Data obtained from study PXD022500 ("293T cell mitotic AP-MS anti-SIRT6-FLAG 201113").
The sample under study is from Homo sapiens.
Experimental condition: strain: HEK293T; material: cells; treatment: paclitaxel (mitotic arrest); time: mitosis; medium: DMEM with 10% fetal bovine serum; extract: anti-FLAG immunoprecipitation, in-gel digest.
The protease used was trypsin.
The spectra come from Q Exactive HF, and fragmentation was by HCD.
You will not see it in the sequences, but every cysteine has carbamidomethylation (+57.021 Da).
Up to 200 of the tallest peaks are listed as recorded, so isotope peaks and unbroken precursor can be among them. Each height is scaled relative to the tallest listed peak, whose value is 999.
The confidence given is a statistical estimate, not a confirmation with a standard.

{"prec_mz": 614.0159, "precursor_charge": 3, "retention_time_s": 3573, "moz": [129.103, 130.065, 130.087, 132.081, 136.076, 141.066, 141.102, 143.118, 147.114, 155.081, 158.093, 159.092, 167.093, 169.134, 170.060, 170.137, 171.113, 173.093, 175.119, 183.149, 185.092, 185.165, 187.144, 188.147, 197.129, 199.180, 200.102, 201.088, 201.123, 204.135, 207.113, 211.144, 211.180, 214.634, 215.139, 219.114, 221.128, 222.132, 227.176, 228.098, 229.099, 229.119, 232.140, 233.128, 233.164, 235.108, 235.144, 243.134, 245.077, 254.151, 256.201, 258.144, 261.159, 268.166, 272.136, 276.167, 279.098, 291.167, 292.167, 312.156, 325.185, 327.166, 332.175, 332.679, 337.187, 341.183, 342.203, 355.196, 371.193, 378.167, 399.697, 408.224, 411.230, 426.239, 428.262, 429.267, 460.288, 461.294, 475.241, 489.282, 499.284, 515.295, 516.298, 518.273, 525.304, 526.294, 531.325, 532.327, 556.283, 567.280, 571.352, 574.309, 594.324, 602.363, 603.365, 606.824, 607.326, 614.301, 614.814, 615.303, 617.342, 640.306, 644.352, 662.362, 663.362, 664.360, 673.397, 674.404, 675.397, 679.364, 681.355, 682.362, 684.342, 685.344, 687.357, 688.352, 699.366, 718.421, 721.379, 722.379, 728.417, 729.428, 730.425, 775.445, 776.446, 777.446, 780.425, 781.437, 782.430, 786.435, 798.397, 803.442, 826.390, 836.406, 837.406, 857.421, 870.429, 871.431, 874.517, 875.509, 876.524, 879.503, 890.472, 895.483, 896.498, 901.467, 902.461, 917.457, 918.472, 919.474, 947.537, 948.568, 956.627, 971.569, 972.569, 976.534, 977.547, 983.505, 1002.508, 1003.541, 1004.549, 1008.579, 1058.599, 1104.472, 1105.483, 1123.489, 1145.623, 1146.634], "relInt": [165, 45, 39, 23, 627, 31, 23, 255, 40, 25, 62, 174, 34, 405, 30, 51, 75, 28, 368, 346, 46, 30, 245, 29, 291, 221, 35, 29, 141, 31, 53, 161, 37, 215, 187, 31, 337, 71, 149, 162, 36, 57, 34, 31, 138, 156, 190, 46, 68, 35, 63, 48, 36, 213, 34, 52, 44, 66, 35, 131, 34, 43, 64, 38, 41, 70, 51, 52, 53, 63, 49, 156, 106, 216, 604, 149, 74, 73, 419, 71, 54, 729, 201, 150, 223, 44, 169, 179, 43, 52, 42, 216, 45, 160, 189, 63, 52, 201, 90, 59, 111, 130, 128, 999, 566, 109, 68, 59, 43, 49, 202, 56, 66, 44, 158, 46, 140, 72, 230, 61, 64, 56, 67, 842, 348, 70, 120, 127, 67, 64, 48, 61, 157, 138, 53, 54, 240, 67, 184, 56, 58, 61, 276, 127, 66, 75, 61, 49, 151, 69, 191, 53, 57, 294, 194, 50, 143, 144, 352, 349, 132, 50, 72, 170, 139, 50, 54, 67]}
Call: GLPLGSAVSSPVLFSPVGR (high, 99%)
Modifications: none
Share of listed intensity explained: 33%
Cleavages seen: 13 of 18
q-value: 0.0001
From protein: Nuclear pore complex protein Nup133 (NUP133, Q8WUM0)
Protein positions: 36-54
Observed mass: 1839.026 Da
Assigned peaks: y1+ = 175.119, y2+ = 232.140, y4+ = 428.262, y4++ = 214.634, y5+ = 515.295, y6+ = 662.362, y7+ = 775.445, y8+ = 874.517, y9+ = 971.569, y10+ = 1058.599, y11+ = 1145.623, b2+ = 171.113, b3+ = 268.166, b6+ = 525.304, y1-NH3+ = 158.093, y6-H2O+ = 644.352, a2+ = 143.118, internal PVG = 254.151, internal LGS = 258.144, internal SPVG = 341.183, internal PLGS = 355.196, internal VSSP = 371.193, y4+ M+1 = 429.267, y5+ M+1 = 516.298, y6+ M+1 = 663.362, y6+ M+2 = 664.360, y7+ M+1 = 776.446, y7+ M+2 = 777.446, y9+ M+1 = 972.569, y11+ M+1 = 1146.634